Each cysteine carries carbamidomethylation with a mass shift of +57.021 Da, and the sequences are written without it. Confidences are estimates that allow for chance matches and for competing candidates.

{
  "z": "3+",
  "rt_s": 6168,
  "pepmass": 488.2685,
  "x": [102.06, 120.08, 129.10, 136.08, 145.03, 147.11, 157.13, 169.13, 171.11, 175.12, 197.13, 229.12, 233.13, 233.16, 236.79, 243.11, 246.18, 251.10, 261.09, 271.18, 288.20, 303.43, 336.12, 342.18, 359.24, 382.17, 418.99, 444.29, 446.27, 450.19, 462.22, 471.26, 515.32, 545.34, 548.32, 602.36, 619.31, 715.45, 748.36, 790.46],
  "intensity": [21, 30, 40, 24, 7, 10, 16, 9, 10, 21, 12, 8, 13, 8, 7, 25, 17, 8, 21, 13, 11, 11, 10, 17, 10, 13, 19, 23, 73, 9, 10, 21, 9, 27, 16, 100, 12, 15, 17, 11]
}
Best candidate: LADYGVEIGVSALR
Confidence in the match: 99%
Could also be: -
Mods: none | Chemical formula: C65H107N17O21 | Error: +0.6 ppm | Explained intensity: 51% | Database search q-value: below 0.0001 | Species: Bacillus atrophaeus | Residues the ladder does not order: L1-V6
Peak labels: immonium E = 102.06 | immonium Y = 136.08 | a(2) = 157.13 | IG internal = 171.11 | y(1) = 175.12 | VE internal = 229.12 | y(2)-NH3 = 271.18 | y(2) = 288.20 | DYG internal = 336.12 | y(3) = 359.24 | y(4) = 446.27 | y(5) = 545.34 | y(6) = 602.36 | b(6) = 619.31 | y(7) = 715.45 | b(7) = 748.36

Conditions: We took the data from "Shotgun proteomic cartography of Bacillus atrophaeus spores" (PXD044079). Sample origin: Bacillus atrophaeus ATCC 9372. Recorded for this sample: strain: ATCC 9372; material: spores; extract: SDS-PAGE single band, trypsin digest. For digestion, trypsin was used. Measurements were performed with Q Exactive HF as the instrument.